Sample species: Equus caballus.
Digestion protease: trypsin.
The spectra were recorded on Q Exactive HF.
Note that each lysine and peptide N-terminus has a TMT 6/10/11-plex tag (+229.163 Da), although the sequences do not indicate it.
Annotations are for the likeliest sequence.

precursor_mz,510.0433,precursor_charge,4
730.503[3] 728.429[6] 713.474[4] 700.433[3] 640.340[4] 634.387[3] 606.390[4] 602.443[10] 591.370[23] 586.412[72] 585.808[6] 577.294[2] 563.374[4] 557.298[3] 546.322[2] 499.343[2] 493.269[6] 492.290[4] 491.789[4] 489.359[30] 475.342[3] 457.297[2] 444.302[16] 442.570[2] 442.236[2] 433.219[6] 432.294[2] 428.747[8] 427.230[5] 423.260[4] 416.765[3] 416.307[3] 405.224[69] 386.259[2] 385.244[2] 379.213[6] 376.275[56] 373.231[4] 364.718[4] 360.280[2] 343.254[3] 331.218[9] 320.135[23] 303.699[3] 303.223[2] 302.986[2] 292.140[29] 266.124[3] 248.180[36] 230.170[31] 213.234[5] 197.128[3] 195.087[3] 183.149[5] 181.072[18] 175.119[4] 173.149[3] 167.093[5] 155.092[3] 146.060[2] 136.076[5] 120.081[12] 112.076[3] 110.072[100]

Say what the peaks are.
- y1, 376.275
- y2, 489.359
- y3, 602.443
- y4, 730.503
- b1, 331.218
- b2, 444.302
- b3, 591.370
- b4, 728.429
- b4²⁺, 364.718
- b5²⁺, 428.747
- b6²⁺, 493.269
- b7²⁺, 557.298
- b8²⁺, 585.808
- y4-NH3, 713.474
- b8-NH3²⁺, 577.294
- a1, 303.223
- a2, 416.307
- a3, 563.374
- a4, 700.433
- internal-GH-CO, 167.093
- internal-GH, 195.087
- internal-HQ, 266.124
- internal-HQLL, 492.290
- H immonium, 110.072
- F immonium, 120.081
- cleaved tag, 230.170

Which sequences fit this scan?
TIFHQEQGHQLLK - near certain

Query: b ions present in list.
b1, b2, b3, b4, b5, b6, b7 and b8.

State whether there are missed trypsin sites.
No missed cleavages.

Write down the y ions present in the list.
y1, y2, y3 and y4.